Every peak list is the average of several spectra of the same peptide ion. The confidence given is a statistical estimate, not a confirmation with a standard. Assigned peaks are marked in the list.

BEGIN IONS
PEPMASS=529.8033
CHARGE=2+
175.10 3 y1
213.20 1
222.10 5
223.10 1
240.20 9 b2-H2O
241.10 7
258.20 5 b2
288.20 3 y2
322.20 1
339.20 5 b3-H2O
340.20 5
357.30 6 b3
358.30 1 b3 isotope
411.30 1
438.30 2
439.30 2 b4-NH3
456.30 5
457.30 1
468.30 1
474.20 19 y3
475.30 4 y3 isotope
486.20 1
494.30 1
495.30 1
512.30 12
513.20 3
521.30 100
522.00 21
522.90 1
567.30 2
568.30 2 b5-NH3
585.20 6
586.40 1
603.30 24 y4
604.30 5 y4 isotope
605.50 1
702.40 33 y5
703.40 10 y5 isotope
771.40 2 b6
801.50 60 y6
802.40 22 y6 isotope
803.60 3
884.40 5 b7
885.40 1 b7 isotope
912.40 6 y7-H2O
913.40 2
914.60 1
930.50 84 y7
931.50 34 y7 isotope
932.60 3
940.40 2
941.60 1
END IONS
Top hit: KEVVEWLR
Assignment confidence: 0.99
Mods: none
Cleavages seen: 7 of 7

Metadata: Source species: Escherichia coli. The experiment used CID for fragmentation. Expect fragment mass errors of up to 0.5 m/z.